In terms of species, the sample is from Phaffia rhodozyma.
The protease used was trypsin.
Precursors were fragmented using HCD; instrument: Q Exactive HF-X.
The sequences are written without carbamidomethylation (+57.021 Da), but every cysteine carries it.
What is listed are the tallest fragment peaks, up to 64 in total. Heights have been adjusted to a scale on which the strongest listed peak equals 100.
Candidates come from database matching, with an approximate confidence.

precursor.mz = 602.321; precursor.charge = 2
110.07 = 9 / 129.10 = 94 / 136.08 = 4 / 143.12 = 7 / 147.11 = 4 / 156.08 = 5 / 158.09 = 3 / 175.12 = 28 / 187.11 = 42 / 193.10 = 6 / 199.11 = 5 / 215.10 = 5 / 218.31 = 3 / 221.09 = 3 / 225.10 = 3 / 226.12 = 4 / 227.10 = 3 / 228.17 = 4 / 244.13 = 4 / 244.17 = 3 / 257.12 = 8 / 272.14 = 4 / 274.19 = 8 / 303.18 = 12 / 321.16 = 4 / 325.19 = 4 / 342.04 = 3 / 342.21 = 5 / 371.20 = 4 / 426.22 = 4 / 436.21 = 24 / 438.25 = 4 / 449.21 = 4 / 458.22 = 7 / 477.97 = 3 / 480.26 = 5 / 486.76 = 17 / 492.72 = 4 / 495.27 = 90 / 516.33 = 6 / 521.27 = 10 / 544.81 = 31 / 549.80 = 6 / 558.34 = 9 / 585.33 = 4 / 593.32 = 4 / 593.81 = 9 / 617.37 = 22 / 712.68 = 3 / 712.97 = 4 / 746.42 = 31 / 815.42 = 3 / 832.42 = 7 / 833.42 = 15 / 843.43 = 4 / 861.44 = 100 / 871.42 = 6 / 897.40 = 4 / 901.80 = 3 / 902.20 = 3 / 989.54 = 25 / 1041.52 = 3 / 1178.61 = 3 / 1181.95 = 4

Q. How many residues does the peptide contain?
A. The peptide is 9 residues long.

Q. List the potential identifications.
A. DVKDETK(+114.04)VR
Assignment confidence: 0.99

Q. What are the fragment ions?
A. y1-17 at 158.09; y1 at 175.12; a2 at 187.11; b2 at 215.10; internal VK at 228.17; internal KD at 244.13; y2 at 274.19; b3-18 at 325.19; internal K(+114.04)V at 342.21; b4 at 458.22; y7-17^2+ at 486.76; y7^2+ at 495.27; y3 at 516.33; y8^2+ at 544.81; parent-18^2+ at 593.32; parent-17^2+ at 593.81; y4 at 617.37; y5 at 746.42; y6-18 at 843.43; y6 at 861.44; y7 at 989.54